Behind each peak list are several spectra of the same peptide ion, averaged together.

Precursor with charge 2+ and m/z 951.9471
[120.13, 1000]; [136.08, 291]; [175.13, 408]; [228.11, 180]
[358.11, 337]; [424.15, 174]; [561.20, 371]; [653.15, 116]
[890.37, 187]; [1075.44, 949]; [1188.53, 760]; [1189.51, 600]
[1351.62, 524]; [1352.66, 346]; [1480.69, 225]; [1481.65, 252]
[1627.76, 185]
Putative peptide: QFFEYLQGEAESGLER, probability 0.99
Formula: C85H123N21O29 | Matched intensity: 88% | Bonds covered: 8 of 15 | Stretches of unproven order: Q1-F2, Q7-G8, E9-E11, S12-E15
Labelled peaks:
ion	m/z
y1 +R	175.13
y5	561.20
y8 +EAE	890.37
y10 +QG	1075.44
y11 +L	1188.53
y12 +Y	1351.62
y13 +E	1480.69
y14 +F	1627.76
imm F	120.13
imm Y	136.08
y11 isotope	1189.51
y12 isotope	1352.66
y13 isotope	1481.65

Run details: The specimen is from Zea mays. Peptides were fragmented with HCD. Expect fragment mass errors of up to 0.5 m/z.